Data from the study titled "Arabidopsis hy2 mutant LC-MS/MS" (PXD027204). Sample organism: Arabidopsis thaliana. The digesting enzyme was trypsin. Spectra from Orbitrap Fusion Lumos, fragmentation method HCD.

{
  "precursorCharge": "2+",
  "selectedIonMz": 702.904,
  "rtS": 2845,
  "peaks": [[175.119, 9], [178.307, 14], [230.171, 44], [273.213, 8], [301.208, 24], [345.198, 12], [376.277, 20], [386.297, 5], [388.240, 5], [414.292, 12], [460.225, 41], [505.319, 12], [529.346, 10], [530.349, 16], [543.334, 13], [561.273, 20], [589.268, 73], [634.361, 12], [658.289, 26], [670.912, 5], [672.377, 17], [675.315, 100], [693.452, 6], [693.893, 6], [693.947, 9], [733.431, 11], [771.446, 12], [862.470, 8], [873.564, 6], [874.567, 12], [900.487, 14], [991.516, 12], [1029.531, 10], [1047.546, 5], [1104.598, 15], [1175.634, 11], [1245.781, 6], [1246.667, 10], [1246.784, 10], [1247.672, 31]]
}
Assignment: [TMT6plex]-AIEEVEEK[TMT6plex] (0.99)
Modified residues: a TMT 6/10/11-plex tag on the N-terminus and a TMT 6/10/11-plex tag on K8 | Chemical formula: C56[13C]8H107N11[15N]2O21 | Explained intensity: 37% | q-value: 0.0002 | Neutral mass: 1403.793 Da | Order taken from the database: none
Annotation: cleaved tag = 230.171, b1 = 301.208, y1 = 376.277, b4 = 672.377, y7 = 1104.598, b6 = 900.487, b3 = 543.334, y3 = 634.361, b5 = 771.446, y6 = 991.516, b2 = 414.292, y2 = 505.319, y4 = 733.431, b7 = 1029.531, y5 = 862.470, a1 = 273.213, precursor-H2O 2+ = 693.893, a2 = 386.297